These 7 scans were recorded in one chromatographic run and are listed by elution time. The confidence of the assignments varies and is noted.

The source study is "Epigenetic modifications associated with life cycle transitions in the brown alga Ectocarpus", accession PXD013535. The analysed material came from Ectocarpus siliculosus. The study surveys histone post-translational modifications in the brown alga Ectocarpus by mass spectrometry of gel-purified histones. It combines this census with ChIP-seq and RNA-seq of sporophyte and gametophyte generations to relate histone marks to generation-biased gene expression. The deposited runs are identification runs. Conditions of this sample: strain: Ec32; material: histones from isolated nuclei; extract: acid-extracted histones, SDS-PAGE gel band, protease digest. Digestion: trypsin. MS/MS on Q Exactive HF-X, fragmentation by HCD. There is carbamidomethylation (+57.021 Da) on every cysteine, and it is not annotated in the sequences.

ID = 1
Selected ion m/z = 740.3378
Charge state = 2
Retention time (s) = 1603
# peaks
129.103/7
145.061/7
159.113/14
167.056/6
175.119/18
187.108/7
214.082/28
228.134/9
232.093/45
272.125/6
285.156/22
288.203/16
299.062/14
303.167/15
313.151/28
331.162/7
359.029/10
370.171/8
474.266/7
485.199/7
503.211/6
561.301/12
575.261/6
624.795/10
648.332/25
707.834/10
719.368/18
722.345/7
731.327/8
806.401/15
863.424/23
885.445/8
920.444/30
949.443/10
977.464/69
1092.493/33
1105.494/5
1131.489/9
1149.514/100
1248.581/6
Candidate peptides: {"GVSSGDAAETSQQSR": 0.85}
Identified fragments: {"y1+": 175.119, "y9+": 977.464, "y10+": 1092.493, "y11+": 1149.514, "y11++": 575.261, "b4+": 331.162, "b6+": 503.211, "b4-H2O+": 313.151, "b5-H2O+": 370.171, "b6-H2O+": 485.199, "a2+": 129.103, "a4+": 303.167, "precursor-H2O++": 731.327, "internal-SG": 145.061, "internal-VS-CO": 159.113, "internal-VS": 187.108, "internal-SSG-H2O": 214.082, "internal-SSG": 232.093, "internal-AAE": 272.125}

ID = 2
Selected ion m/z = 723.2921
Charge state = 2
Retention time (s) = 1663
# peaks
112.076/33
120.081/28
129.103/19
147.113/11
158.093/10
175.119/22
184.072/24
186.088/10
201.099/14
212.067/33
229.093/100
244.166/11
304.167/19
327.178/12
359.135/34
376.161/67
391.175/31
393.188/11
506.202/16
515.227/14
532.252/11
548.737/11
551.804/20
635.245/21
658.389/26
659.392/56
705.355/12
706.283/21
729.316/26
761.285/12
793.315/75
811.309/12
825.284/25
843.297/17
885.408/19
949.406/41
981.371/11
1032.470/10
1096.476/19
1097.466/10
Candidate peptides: not identified

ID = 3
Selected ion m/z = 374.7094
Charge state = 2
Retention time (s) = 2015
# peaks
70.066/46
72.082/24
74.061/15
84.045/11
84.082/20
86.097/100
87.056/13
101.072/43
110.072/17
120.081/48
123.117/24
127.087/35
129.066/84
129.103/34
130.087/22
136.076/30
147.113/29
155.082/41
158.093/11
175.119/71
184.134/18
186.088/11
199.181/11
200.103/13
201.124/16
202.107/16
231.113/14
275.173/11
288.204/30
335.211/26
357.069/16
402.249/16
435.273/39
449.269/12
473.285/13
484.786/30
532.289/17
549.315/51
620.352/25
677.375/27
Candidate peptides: {"AGAGGFLR": 0.90}
Identified fragments: {"y1+": 175.119, "y2+": 288.204, "y3+": 435.273, "y5+": 549.315, "y6+": 620.352, "y7+": 677.375, "b2+": 129.066, "b3+": 200.103, "y1-NH3+": 158.093, "y5-NH3+": 532.289, "a2+": 101.072, "internal-GAG": 186.088, "imm L/I": 86.097, "imm F": 120.081}

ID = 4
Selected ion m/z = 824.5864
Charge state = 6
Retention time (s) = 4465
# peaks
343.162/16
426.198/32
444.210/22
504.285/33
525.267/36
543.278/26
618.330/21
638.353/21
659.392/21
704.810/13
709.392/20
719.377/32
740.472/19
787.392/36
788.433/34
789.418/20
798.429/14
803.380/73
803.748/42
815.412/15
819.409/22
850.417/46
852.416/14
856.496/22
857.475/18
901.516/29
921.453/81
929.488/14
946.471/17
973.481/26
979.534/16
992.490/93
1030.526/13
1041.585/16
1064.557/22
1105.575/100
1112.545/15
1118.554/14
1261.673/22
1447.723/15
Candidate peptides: no reliable match
Several fragments fit a peptide of similar m/z: TVDAGVLAAMTNPM[Oxidation]LK (2+), giving b5+ 444.210, y4+ 504.285, b6+ 543.278, y5+ 618.330, y6+ 719.377, y7+ 850.417, y8+ 921.453, y9+ 992.490, b11+ 1030.526, y10+ 1105.575, y12+ 1261.673, y14+ 1447.723

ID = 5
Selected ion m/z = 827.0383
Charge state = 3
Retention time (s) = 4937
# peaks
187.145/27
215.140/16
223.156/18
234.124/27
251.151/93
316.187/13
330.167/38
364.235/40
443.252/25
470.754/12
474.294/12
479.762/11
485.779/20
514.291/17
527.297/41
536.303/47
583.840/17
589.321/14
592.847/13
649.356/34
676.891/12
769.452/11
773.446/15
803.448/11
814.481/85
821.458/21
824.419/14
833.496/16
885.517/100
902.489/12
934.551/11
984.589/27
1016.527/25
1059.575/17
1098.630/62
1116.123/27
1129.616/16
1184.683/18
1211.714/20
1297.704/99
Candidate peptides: {"WILM[Oxidation]SEPNYM[Oxidation]STWQLDNYR": 0.20, "QQWSREAEEEAEERAFAEQR": 0.05}
The evidence is split between these peptides.
Identified fragments (best match): -
Further peaks fit a co-eluting peptide: TIDLLNVAPATSVALR (2+), giving b2+ 215.140, b3+ 330.167, b4+ 443.252, y8+ 814.481, y9+ 885.517, y10+ 984.589, y11+ 1098.630, y12+ 1211.714

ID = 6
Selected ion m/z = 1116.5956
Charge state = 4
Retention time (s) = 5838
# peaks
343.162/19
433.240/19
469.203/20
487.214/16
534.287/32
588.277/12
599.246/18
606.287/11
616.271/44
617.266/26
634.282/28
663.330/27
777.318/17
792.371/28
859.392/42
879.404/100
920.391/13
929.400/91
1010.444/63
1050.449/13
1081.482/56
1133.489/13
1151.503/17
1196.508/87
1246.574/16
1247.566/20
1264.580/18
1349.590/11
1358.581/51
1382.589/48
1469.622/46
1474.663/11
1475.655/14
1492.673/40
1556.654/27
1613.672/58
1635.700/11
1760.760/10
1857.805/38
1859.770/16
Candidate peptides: no reliable match
Several fragments fit a peptide of similar m/z: NVEGSFPGDFTLGGNPFGSSWDAMSEETQASK (3+), giving b3+ 343.162, y4+ 433.240, b5+ 487.214, y5+ 534.287, b6+ 634.282, y6+ 663.330, y7+ 792.371, y8+ 879.404, y9+ 1010.444, b10+ 1050.449, y10+ 1081.482, b11+ 1151.503, y11+ 1196.508, b12+ 1264.580, y12+ 1382.589, y13+ 1469.622, b15+ 1492.673, y14+ 1556.654, y15+ 1613.672, y17+ 1857.805

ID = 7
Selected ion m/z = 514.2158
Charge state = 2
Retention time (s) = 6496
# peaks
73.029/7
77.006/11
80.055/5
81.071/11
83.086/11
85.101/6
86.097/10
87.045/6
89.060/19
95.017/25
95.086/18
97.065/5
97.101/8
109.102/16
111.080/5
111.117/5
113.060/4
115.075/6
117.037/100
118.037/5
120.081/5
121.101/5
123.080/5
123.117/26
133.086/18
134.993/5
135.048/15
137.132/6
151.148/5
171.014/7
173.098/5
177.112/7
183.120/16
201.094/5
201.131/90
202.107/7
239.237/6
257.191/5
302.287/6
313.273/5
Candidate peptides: unknown